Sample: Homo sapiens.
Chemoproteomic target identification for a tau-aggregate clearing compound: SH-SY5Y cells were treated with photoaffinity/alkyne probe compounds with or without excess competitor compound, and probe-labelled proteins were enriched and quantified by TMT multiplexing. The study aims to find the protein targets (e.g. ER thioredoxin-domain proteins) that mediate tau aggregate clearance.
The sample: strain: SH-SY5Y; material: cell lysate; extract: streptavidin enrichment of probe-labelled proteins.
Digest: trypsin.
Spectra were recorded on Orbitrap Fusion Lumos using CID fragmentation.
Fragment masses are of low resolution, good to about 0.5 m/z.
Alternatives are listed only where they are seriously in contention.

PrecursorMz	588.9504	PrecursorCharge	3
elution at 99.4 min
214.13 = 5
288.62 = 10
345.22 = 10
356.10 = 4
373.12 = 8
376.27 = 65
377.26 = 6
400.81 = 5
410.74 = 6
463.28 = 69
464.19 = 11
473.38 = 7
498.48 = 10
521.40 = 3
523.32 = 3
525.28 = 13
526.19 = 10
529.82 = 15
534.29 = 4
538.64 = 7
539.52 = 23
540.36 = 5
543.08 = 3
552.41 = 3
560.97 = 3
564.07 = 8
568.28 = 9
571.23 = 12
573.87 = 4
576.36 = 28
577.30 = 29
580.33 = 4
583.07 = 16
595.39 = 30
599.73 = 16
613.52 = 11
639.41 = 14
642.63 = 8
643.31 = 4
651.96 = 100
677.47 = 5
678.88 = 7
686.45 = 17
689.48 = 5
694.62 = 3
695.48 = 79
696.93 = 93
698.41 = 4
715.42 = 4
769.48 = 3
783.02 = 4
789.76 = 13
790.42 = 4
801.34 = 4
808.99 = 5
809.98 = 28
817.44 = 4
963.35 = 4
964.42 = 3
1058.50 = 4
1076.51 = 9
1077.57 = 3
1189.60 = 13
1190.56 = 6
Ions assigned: 345.22 [a(2)], 373.12 [b(2)], 376.27 [y(1)], 377.26 [y(1) 13C], 410.74 [y(4)++], 473.38 [b(7)++], 523.32 [y(2)], 525.28 [y(6)++], 639.41 [y(8)++], 686.45 [b(10)-H2O++], 695.48 [b(10)++], 696.93 [y(9)++], 789.76 [y(10)++], 817.44 [b(6)]
Candidates:
#1 WWDLDTQHC(cam)FK(tmt) | 99%
Mods: carbamidomethylation on C9 and a TMT 6/10/11-plex tag on K11
Formula: C79[13C]4H114N19[15N]O21S
Theoretical neutral mass: 1763.8293 Da
Intensity explained: 36%
Backbone bonds with an ion: 8 of 10
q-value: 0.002
Protein's organism: Homo sapiens
Measured neutral mass: 1763.829 Da
Order taken from the database: L4-D5, H8-C9